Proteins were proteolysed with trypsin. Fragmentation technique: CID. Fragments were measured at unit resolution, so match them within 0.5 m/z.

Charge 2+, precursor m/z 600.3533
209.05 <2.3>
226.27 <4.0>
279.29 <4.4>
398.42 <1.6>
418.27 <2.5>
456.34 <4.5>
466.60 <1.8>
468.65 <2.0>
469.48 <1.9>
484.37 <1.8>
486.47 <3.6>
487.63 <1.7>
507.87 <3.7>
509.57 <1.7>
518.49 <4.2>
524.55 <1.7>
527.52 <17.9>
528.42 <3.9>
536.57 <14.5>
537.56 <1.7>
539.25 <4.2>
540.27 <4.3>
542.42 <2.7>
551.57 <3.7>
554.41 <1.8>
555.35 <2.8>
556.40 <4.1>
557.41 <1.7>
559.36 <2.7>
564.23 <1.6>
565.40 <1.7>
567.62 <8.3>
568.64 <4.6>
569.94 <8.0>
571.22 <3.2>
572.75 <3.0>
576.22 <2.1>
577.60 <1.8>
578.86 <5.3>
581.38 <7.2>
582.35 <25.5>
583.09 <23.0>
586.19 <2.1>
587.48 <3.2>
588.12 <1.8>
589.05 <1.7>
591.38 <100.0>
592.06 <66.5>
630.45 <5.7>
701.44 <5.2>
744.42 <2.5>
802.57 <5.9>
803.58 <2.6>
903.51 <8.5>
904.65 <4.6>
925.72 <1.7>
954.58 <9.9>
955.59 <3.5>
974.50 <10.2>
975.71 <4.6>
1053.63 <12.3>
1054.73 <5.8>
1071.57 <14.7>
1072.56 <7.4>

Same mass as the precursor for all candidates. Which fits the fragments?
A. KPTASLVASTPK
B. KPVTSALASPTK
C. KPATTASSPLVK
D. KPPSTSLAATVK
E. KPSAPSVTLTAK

Answer: C
Series b and y, matched ions: 9 for A, 7 for B, 16 for C, 9 for D and 8 for E.

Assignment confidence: secure
Fragment matches: 456.34: y4+ | 630.45: y6+ | 701.44: y7+ | 802.57: y8+ | 903.51: y9+ | 974.50: y10+ | 1071.57: y11+ | 536.57: y11++ | 226.27: b2+ | 744.42: b8+ | 954.58: b10+ | 1053.63: b11+ | 209.05: b2-NH3+ | 279.29: b3-H2O+ | 527.52: b11++ or y11-H2O++ | 591.38: precursor-H2O++ | 803.58: y8+ 13C | 904.65: y9+ 13C | 955.59: b10+ 13C | 1054.73: b11+ 13C | 1072.56: y11+ 13C